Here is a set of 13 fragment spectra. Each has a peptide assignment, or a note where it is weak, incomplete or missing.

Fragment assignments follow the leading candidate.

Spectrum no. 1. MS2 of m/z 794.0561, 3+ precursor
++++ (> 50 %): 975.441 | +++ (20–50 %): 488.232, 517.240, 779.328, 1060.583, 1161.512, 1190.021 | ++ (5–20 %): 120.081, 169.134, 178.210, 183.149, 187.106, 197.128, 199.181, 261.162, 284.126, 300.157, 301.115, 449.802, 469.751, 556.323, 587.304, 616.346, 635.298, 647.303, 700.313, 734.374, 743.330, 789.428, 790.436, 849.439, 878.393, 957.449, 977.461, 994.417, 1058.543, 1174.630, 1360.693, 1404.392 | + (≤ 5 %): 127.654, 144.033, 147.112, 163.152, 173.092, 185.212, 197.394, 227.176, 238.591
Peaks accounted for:
m/z 147.11: y1+
m/z 779.33: y6+
m/z 878.39: y7+
m/z 975.44: y8+
m/z 488.23: y8++
m/z 1161.51: y10+
m/z 187.11: b2+
m/z 587.30: b6+
m/z 734.37: b7+
m/z 517.24: y4-H2O+
m/z 957.45: y8-H2O+
m/z 284.13: b3-H2O+
m/z 169.13: internal PV-CO
m/z 173.09: internal TA
m/z 197.13: internal PV
m/z 261.16: internal LF
m/z 300.16: internal LGE
m/z 120.08: imm. F
Sequence: VSDTALFITSALGEPVDEW[+15.9949]GEK
ID confidence: 0.35
Other candidates: none

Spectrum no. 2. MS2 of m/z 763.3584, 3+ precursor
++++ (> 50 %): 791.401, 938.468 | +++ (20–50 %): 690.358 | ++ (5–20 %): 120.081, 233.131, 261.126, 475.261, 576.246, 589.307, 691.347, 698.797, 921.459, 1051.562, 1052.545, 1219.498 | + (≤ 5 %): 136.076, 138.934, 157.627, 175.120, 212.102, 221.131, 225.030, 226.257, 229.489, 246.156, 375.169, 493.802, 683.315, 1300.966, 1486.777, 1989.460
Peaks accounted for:
m/z 175.12: y1+
m/z 246.16: y2+
m/z 475.26: y5+
m/z 589.31: y6+
m/z 690.36: y7+
m/z 791.40: y8+
m/z 938.47: y9+
m/z 1051.56: y10+
m/z 261.13: b2+
m/z 375.17: b3+
m/z 576.25: b5+
m/z 921.46: y9-NH3+
m/z 1219.50: b12-H2O+
m/z 233.13: a2+
m/z 212.10: internal NP
m/z 120.08: imm. F
m/z 136.08: imm. Y
Sequence: M[+15.9949]INSNPYGN[+0.9840]GTAIFTTNGATAR
ID confidence: 0.90
Other candidates: none
Intensity explained: 84% | Cleavages seen: 11 of 21

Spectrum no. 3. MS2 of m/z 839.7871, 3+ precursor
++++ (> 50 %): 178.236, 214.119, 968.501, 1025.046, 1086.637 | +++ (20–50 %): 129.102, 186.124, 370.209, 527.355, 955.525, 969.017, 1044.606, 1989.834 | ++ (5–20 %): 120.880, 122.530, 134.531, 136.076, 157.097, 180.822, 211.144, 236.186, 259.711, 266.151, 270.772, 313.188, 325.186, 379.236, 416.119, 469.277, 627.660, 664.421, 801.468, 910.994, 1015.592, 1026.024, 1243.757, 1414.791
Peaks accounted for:
m/z 527.36: y5+
m/z 664.42: y6+
m/z 801.47: y7+
m/z 1015.59: y9+
m/z 1086.64: y10+
m/z 1414.79: y14+
m/z 910.99: y18++
m/z 968.50: y19++
m/z 1025.05: y20++
m/z 157.10: b2+
m/z 370.21: b4+
m/z 469.28: b5+
m/z 129.10: a2+
m/z 186.12: internal VN-CO
m/z 211.14: internal PL
m/z 214.12: internal VN
m/z 313.19: internal VVN
m/z 136.08: imm. Y
Sequence: GVVNVIN[+0.9840]GYGETAGVALTHHPLVAK
ID confidence: 0.90
Other candidates: none
Intensity explained: 61% | Cleavages seen: 11 of 24 | Organism: Trichoplusia ni

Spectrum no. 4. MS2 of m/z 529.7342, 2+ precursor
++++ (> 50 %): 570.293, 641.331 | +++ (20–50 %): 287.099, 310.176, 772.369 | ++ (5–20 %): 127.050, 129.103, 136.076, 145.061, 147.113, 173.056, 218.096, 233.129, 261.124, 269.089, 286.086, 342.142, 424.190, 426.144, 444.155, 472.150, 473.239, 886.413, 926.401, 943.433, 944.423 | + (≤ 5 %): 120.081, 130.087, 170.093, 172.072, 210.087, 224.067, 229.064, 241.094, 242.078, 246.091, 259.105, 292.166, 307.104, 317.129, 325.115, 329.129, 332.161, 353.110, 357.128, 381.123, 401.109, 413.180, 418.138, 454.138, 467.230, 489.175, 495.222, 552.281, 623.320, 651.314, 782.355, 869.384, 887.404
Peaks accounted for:
m/z 147.11: y1+
m/z 310.18: y2+
m/z 473.24: y3+
m/z 570.29: y4+
m/z 641.33: y5+
m/z 772.37: y6+
m/z 886.41: y7+
m/z 943.43: y8+
m/z 173.06: b2+
m/z 287.10: b3+
m/z 418.14: b4+
m/z 489.18: b5+
m/z 129.10: y1-H2O+
m/z 130.09: y1-NH3+
m/z 292.17: y2-H2O+
m/z 552.28: y4-H2O+
m/z 869.38: y7-NH3+
m/z 926.40: y8-NH3+
m/z 269.09: b3-H2O+
m/z 401.11: b4-NH3+
m/z 472.15: b5-NH3+
m/z 145.06: a2+
m/z 259.11: a3+
m/z 172.07: internal GN
m/z 218.10: internal NM-CO
m/z 233.13: internal PY-CO
m/z 246.09: internal NM
m/z 261.12: internal PY
m/z 317.13: internal NMA
m/z 332.16: internal APY
m/z 495.22: internal APYY
m/z 136.08: imm. Y
Sequence: N[+0.9840]GNMAPYYK
ID confidence: 0.95
Other candidates: none
Intensity explained: 77% | Cleavages seen: 8 of 8 | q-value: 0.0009 | Organism: Trichoplusia ni

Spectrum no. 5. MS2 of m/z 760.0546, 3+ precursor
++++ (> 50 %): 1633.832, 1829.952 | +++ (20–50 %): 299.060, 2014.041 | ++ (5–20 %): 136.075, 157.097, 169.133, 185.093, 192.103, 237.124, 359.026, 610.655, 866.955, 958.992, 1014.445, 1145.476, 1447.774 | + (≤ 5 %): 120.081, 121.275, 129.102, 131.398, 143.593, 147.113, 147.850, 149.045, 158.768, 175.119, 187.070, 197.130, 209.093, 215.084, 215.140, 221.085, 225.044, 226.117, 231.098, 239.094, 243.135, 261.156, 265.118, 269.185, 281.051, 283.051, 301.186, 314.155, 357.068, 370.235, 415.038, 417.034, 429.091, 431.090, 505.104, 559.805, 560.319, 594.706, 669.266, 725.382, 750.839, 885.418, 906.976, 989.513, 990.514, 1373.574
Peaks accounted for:
m/z 175.12: y1+
m/z 559.81: y10++
m/z 1447.77: y13+
m/z 1633.83: y15+
m/z 866.96: y16++
m/z 1829.95: y17+
m/z 958.99: y18++
m/z 2014.04: y19+
m/z 265.12: b2+
m/z 237.12: a2+
m/z 157.10: internal PS-CO
m/z 169.13: internal PV-CO
m/z 185.09: internal PS
m/z 187.07: internal N[+0.9840]A
m/z 197.13: internal PV
m/z 215.14: internal LE-CO
m/z 243.14: internal LE
m/z 120.08: imm. F
m/z 136.08: imm. Y
Sequence: YTPSPVN[+0.9840]ASLENLGGGEFLRR
ID confidence: 0.75
Other candidates: none

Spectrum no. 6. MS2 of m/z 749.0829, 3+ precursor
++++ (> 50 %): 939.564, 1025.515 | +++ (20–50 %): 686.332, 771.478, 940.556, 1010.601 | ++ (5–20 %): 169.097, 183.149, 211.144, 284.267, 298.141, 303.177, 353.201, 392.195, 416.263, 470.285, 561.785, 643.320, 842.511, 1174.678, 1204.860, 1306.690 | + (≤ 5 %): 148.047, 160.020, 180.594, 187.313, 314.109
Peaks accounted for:
m/z 303.18: y2+
m/z 416.26: y3+
m/z 771.48: y6+
m/z 842.51: y7+
m/z 939.56: y8+
m/z 470.29: y8++
m/z 1010.60: y9+
m/z 686.33: b6+
m/z 392.20: b7++
m/z 1025.52: b9+
m/z 561.79: b10++
m/z 1306.69: b12+
m/z 169.10: internal AP
m/z 183.15: internal PL-CO
m/z 211.14: internal PL
m/z 298.14: internal PAE
Sequence: [+43.0058]-YGLAHTPLEPLAPAELLLQR
ID confidence: 0.75
Other candidates: none

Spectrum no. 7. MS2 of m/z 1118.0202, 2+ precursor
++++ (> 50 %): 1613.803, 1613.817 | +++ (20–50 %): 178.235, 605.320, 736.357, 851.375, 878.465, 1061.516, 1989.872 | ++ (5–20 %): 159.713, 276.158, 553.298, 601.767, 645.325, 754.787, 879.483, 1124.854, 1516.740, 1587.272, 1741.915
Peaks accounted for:
m/z 276.16: y2+
m/z 605.32: y5+
m/z 736.36: y6+
m/z 851.38: y7+
m/z 1061.52: y9+
m/z 1516.74: y14+
m/z 1613.80: y15+
m/z 553.30: internal PPGLTS
Sequence: QMSMGSPPGLTSPLN[+0.9840]MSIEEK
ID confidence: 0.90
Other candidates: none
Intensity explained: 42% | Cleavages seen: 7 of 20 | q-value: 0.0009

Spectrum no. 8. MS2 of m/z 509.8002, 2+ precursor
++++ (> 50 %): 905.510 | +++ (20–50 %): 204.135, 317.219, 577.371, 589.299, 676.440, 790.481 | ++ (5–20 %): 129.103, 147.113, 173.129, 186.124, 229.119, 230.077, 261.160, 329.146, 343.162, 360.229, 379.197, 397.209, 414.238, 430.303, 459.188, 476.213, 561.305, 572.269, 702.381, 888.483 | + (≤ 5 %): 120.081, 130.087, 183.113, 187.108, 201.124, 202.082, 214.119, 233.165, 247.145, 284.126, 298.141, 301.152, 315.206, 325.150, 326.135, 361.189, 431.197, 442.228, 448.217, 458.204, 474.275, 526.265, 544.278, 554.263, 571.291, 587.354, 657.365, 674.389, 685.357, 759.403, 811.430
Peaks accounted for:
m/z 147.11: y1+
m/z 204.14: y2+
m/z 317.22: y3+
m/z 430.30: y4+
m/z 577.37: y5+
m/z 676.44: y6+
m/z 790.48: y7+
m/z 905.51: y8+
m/z 229.12: b2+
m/z 343.16: b3+
m/z 442.23: b4+
m/z 589.30: b5+
m/z 702.38: b6+
m/z 129.10: y1-H2O+
m/z 130.09: y1-NH3+
m/z 186.12: y2-H2O+
m/z 187.11: y2-NH3+
m/z 888.48: y8-NH3+
m/z 325.15: b3-H2O+
m/z 326.14: b3-NH3+
m/z 571.29: b5-H2O+
m/z 572.27: b5-NH3+
m/z 685.36: b6-NH3+
m/z 201.12: a2+
m/z 414.24: a4+
m/z 561.31: a5+
m/z 674.39: a6+
m/z 202.08: internal N[+0.9840]N-CO
m/z 214.12: internal NV
m/z 230.08: internal N[+0.9840]N
m/z 233.17: internal FI-CO
m/z 247.15: internal VF
m/z 261.16: internal FI
m/z 329.15: internal N[+0.9840]NV
m/z 360.23: internal VFI
m/z 361.19: internal NVF
m/z 474.28: internal NVFI
m/z 476.21: internal N[+0.9840]NVF
m/z 120.08: imm. F
Sequence: LN[+0.9840]NVFIIGK
ID confidence: 0.99
Other candidates: none
Intensity explained: 88% | Cleavages seen: 8 of 8 | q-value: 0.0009

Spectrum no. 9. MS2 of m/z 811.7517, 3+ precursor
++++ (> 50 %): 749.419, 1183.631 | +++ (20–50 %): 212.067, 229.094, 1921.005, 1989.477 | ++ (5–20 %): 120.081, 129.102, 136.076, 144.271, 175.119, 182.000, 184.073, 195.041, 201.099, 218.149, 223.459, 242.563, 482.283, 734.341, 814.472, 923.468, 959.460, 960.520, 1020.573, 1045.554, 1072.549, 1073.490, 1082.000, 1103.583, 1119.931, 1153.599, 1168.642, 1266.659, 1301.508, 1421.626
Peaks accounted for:
m/z 218.15: y2+
m/z 749.42: y7+
m/z 1020.57: y10+
m/z 1183.63: y11+
m/z 960.52: y18++
m/z 1045.55: y20++
m/z 229.09: b2+
m/z 129.10: y1-H2O+
m/z 212.07: b2-NH3+
m/z 734.34: b14-NH3++
m/z 201.10: a2+
m/z 136.08: imm. Y
Sequence: NNN[+0.9840]GITLTANHVYASIPAYSLAK
ID confidence: 0.90
Other candidates: none
Intensity explained: 53% | Cleavages seen: 7 of 22

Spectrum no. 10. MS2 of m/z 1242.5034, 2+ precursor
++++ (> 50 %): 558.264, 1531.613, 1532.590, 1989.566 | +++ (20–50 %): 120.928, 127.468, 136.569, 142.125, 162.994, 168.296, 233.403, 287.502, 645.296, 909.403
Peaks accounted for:
m/z 558.26: y5+
m/z 645.30: y6+
m/z 909.40: y8+
m/z 1531.61: y13+
Sequence: NEGYM[+15.9949]ELVDNDYDTYSPGNDR at M+1
ID confidence: 0.60
Other candidates: none

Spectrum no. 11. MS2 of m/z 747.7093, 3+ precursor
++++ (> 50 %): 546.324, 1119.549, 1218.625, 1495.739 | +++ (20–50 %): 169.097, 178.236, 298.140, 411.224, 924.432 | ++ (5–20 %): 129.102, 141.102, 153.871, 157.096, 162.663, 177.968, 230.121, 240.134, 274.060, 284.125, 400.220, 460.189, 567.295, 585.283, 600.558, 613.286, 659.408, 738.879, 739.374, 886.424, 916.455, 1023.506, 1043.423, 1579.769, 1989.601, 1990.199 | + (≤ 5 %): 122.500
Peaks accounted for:
m/z 546.32: y5+
m/z 659.41: y6+
m/z 1119.55: y10+
m/z 1218.63: y11+
m/z 169.10: b2+
m/z 298.14: b3+
m/z 411.22: b4+
m/z 924.43: b9+
m/z 1023.51: b10+
m/z 129.10: y1-H2O+
m/z 141.10: a2+
m/z 284.13: internal PAD
m/z 400.22: internal PSSK
m/z 613.29: internal PADTEV
Sequence: PAELPADTEVVSEDELPSSKK
ID confidence: 0.90
Other candidates: none
Intensity explained: 60% | Cleavages seen: 8 of 20 | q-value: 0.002 | Organism: Trichoplusia ni

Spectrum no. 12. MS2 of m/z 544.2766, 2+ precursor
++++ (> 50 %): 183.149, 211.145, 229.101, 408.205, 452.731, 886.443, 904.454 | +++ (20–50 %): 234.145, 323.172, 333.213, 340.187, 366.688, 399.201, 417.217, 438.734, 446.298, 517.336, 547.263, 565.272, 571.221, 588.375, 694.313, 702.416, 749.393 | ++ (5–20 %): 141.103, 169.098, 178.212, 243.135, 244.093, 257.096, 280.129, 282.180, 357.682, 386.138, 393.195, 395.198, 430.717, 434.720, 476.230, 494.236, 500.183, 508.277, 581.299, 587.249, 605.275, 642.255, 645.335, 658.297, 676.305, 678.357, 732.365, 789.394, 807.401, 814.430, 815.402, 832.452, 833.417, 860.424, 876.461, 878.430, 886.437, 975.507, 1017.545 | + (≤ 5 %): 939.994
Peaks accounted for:
m/z 234.15: y2+
m/z 333.21: y3+
m/z 446.30: y4+
m/z 517.34: y5+
m/z 588.38: y6+
m/z 702.42: y7+
m/z 257.10: b2+
m/z 386.14: b3+
m/z 500.18: b4+
m/z 571.22: b5+
m/z 642.26: b6+
m/z 814.43: y8-NH3+
m/z 229.10: a2+
Sequence: C[+39.9949]LENAALVSK
ID confidence: 0.75
Other candidates: none

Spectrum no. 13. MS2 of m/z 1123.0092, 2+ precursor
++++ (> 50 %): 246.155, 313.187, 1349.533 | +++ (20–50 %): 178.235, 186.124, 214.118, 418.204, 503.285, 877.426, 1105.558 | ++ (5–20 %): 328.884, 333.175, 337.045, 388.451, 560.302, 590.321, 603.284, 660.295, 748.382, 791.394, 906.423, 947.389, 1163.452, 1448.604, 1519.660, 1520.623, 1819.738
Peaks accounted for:
m/z 246.16: y2+
m/z 418.20: y4+
m/z 947.39: y9+
m/z 1163.45: y11+
m/z 1349.53: y12+
m/z 1448.60: y13+
m/z 1819.74: y17+
m/z 214.12: b2+
m/z 313.19: b3+
m/z 186.12: a2+
Sequence: NVVIGNEAVWTN[+0.9840]NNEGDGDAR
ID confidence: 0.85
Other candidates: NVVIGNEAVWTNNN[+0.9840]EGDGDAR 0.05
The fragments leave the site open.
Intensity explained: 56% | Cleavages seen: 9 of 20 | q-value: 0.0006 | Organism: Trichoplusia ni

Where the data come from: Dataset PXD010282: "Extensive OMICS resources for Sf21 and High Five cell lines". Organisms in this study: Spodoptera frugiperda and Trichoplusia ni. Digestion of the proteins employed trypsin. Note that fragments of known charge are reported as if singly charged.